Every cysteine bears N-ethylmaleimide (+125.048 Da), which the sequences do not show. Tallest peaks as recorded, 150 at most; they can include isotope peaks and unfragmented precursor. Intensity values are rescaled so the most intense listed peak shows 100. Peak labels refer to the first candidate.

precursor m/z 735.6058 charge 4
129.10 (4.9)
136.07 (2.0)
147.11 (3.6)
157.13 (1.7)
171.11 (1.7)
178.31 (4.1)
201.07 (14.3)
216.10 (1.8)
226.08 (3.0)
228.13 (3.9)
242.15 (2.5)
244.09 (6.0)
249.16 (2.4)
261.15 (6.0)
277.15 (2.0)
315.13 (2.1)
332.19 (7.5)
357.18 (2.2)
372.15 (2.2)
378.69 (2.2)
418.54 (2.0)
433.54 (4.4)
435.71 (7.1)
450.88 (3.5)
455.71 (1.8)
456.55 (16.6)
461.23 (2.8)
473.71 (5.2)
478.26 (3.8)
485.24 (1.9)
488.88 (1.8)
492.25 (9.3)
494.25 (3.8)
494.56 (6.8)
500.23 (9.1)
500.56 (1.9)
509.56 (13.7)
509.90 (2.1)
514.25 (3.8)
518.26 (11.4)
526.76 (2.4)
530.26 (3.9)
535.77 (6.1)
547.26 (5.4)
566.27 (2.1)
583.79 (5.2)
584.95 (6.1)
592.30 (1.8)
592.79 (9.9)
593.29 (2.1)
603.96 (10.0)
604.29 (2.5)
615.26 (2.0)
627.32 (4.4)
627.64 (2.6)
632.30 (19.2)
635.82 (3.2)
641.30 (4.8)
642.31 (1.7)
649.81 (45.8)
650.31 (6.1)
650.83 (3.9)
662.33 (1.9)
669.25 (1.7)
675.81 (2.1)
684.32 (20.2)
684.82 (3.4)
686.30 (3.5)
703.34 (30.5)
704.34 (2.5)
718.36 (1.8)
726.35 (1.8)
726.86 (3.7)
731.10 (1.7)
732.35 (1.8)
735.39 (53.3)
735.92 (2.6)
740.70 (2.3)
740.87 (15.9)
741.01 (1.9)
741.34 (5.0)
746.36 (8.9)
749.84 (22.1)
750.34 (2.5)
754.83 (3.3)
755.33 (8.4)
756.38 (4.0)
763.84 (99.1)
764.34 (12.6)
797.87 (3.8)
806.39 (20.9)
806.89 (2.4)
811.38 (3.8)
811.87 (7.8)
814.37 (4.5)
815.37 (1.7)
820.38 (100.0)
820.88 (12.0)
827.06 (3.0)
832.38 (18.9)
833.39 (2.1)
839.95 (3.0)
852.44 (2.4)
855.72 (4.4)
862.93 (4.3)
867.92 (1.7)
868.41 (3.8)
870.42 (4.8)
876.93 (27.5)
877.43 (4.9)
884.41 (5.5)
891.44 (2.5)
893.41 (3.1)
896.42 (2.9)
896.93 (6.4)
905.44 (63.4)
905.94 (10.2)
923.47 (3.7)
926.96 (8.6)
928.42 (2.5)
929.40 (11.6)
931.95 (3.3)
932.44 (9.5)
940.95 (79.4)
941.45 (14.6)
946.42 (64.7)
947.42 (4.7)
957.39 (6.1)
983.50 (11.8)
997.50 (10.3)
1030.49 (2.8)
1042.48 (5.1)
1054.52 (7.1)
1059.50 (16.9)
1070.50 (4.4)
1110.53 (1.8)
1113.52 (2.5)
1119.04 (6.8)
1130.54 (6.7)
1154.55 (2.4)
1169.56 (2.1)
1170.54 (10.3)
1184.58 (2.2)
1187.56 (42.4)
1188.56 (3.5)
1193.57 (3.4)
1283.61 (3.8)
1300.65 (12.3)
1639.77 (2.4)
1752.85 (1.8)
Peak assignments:
147.11: y1 +K
261.15: y2 +N
332.19: y3 +A
461.23: y4 +E
518.26: y5 +G
632.30: y6 +N
703.34: y7 +A
832.38: y8 +E
946.42: y9 +N
473.71: y9++
1059.50: y10 +I
530.26: y10++
1130.54: y11 +A
1187.56: y12 +G
1300.65: y13 +I
514.25: b4
756.38: b6 +LE
378.69: b6++
870.42: b7 +N
435.71: b7++
983.50: b8 +I
492.25: b8++
535.77: b9++ +S
1184.58: b10 +N
592.79: b10++
649.81: b11++ +N
433.54: b11+++
763.84: b12++ +C
509.56: b12+++
1639.77: b13 +L
820.38: b13++
547.26: b13+++
1752.85: b14 +I
876.93: b14++
584.95: b14+++
905.44: b15++ +G
603.96: b15+++
940.95: b16++ +A
627.64: b16+++
997.50: b17++ +I
1054.52: b18++ +N
1119.04: b19++ +E
746.36: b19+++
1154.55: b20++ +A
827.06: b22+++ +NG
129.10: y1-H2O
814.37: y8-H2O
929.40: y9-NH3
1042.48: y10-NH3
1113.52: y11-NH3
1170.54: y12-NH3
1283.61: y13-NH3
642.31: y13-NH3++
526.76: b9-H2O++
583.79: b10-H2O++
641.30: b11-NH3++
754.83: b12-H2O++
755.33: b12-NH3++
811.38: b13-H2O++
811.87: b13-NH3++
867.92: b14-H2O++
868.41: b14-NH3++
896.93: b15-NH3++
931.95: b16-H2O++
932.44: b16-NH3++
1110.53: b19-NH3++
731.10: precursor-H2O++++
171.11: internal-IG
216.10: internal-EN-CO
226.08: internal-EN-H2O
228.13: internal-NI
242.15: internal-IGA
244.09: internal-EN
357.18: internal-LEN
372.15: internal-EANG
136.07: immonium Y
509.90: b12+++ isotope
593.29: b10++ isotope
604.29: b15+++ isotope
650.31: b11++ isotope
704.34: y7 isotope
764.34: b12++ isotope
815.37: y8-H2O isotope
820.88: b13++ isotope
833.39: y8 isotope
877.43: b14++ isotope
905.94: b15++ isotope
941.45: b16++ isotope
947.42: y9 isotope
1188.56: y12 isotope
Assignment: YRGHLENISNNCLIGAINEANGEANK - 99%
Modified residues: only the fixed ones | Chemical formula: C123H195N39O43S | Calculated mass: 2938.3992 Da | Error: -1.7 ppm | Share of listed intensity explained: 76% | Precursor neutral mass: 2938.394 Da | Order not fixed by the main ion series: Y1-H4, L5-E6

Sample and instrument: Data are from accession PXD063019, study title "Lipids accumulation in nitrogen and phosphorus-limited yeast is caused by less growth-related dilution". Species in the dataset: Yarrowia lipolytica and Rhodotorula toruloides. Sample conditions: strain: IFO0880; material: cells; method: label-free data-dependent acquisition, Orbitrap Fusion Lumos. The proteins had been digested by trypsin. Method used for fragmentation: HCD.